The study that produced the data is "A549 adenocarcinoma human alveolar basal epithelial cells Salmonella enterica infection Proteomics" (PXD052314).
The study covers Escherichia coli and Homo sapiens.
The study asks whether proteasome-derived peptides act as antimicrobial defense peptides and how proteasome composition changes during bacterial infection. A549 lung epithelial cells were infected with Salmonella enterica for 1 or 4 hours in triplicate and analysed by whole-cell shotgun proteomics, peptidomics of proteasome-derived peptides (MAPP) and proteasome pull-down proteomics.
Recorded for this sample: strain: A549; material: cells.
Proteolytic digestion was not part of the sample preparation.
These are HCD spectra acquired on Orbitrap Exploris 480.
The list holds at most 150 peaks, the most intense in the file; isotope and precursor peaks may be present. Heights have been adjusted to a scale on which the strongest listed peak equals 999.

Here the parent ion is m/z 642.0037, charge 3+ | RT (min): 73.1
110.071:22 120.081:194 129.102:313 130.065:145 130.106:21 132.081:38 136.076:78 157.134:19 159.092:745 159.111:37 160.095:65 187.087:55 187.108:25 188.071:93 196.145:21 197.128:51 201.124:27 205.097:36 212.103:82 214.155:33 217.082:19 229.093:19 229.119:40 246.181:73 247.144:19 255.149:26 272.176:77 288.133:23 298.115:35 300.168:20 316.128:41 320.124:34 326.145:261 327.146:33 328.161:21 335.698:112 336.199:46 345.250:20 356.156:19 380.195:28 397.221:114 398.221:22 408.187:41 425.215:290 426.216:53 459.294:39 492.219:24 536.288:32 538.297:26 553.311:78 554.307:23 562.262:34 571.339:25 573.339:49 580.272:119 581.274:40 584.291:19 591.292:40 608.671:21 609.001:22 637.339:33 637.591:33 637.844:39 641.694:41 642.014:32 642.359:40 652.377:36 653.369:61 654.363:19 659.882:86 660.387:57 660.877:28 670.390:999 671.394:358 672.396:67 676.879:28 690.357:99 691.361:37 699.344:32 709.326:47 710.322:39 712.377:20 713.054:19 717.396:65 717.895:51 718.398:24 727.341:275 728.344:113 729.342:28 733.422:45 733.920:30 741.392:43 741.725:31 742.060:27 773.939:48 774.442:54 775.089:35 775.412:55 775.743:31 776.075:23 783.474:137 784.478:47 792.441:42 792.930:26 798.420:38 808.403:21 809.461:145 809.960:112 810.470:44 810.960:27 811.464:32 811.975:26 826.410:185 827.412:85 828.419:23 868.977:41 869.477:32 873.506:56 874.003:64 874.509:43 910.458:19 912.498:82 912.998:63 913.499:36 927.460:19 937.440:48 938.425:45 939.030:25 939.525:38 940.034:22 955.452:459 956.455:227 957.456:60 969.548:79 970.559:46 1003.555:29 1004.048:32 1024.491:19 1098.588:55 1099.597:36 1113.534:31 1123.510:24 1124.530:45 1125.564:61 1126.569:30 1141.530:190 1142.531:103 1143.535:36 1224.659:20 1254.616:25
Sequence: KNSSYFVEWIPNNVKV
Probability: 99%
Modified residues: none
Chemical formula: C90H134N22O25
Precursor mass error: +0.1 ppm
Observed mass: 1922.989 Da
Stretches of unproven order: K1-Y5, K15-V16
Peak identities: [(120.081, "imm. F"), (136.076, "imm. Y"), (159.092, "imm. W"), (160.095, "imm. W isotope"), (201.124, "int(VE-CO)"), (212.103, "int(PN)"), (229.093, "int(NN)"), (229.119, "int(VE)"), (246.181, "y2"), (247.144, "int(FV)"), (272.176, "int(WI-CO)"), (288.133, "int(EW-CO)"), (300.168, "int(WI)"), (316.128, "int(EW)"), (326.145, "int(PNN)"), (327.146, "int(PNN) isotope"), (328.161, "int(NNV)"), (335.698, "y6++"), (336.199, "y6++ isotope"), (345.250, "y3"), (397.221, "int(WIP)"), (398.221, "int(WIP) isotope"), (425.215, "int(PNNV)"), (426.216, "int(PNNV) isotope"), (459.294, "y4"), (553.311, "int(PNNVK)"), (562.262, "b5-H2O"), (573.339, "y5"), (580.272, "b5"), (581.274, "b5 isotope"), (670.390, "y6"), (671.394, "y6 isotope"), (672.396, "y6 2nd isotope"), (699.344, "a6"), (709.326, "b6-H2O"), (710.322, "b6-H2O isotope"), (727.341, "b6"), (728.344, "b6 isotope"), (729.342, "b6 2nd isotope"), (783.474, "y7"), (784.478, "y7 isotope"), (798.420, "a7"), (808.403, "b7-H2O"), (826.410, "b7"), (827.412, "b7 isotope"), (828.419, "b7 2nd isotope"), (927.460, "a8"), (937.440, "b8-H2O"), (938.425, "b8-NH3"), (955.452, "b8"), (956.455, "b8 isotope"), (957.456, "b8 2nd isotope"), (969.548, "y8"), (970.559, "y8 isotope"), (1098.588, "y9"), (1099.597, "y9 isotope"), (1113.534, "a9"), (1141.530, "b9"), (1142.531, "b9 isotope"), (1143.535, "b9 2nd isotope"), (1254.616, "b10")]